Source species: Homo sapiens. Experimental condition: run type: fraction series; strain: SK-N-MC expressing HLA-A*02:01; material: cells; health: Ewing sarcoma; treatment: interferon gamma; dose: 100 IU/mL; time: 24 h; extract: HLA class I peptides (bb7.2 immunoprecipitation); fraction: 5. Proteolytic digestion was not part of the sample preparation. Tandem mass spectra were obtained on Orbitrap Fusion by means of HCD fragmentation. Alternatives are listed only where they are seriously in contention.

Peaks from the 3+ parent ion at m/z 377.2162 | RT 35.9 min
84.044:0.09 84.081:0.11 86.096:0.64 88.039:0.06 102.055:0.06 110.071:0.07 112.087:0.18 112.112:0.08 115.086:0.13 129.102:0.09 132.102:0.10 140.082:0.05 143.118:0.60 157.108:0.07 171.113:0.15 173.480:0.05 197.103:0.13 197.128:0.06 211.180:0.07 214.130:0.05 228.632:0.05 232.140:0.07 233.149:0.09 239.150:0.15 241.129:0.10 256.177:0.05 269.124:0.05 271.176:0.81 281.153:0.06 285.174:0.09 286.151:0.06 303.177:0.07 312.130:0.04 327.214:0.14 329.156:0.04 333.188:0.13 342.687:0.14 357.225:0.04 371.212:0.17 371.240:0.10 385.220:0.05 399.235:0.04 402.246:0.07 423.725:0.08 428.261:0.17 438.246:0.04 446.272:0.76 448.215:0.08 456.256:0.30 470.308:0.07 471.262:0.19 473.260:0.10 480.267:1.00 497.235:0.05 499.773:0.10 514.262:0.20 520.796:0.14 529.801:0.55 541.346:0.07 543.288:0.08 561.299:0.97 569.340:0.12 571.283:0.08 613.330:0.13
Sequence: AVRELDGRTL
Posterior probability: 0.99
Elemental formula: C47H84N16O16 | Mass error: +1.5 ppm | Bonds covered: 8 of 9 | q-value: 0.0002 | Source protein: Serine/arginine-rich splicing factor 3 (SRSF3, P84103) | Precursor neutral mass: 1128.627 Da | Order taken from the database: G7-R8
Ions assigned: 84.044 imm(E-H2O), 86.096 imm(L/I), 88.039 imm(D), 102.055 imm(E), 112.087 imm(R-NH3), 132.102 y1+, 143.118 a2+, 171.113 b2+, 214.130 int GR, 228.632 b4++, 233.149 y2+, 256.177 int VR, 281.153 y5++, 285.174 b5++, 286.151 int RE, 327.214 b3+, 329.156 int DGR, 342.687 b6++, 371.212 precursor-H2O+++, 371.240 y3-H2O+, 385.220 int VRE, 399.235 int REL, 428.261 y4-H2O+, 438.246 b4-H2O+, 446.272 y4+, 456.256 b4+, 471.262 y8-H2O++, 480.267 y8++, 499.773 b9++, 514.262 int RELD, 520.796 y9-H2O++, 529.801 y9++, 541.346 a5+, 543.288 y5-H2O+, 561.299 y5+, 569.340 b5+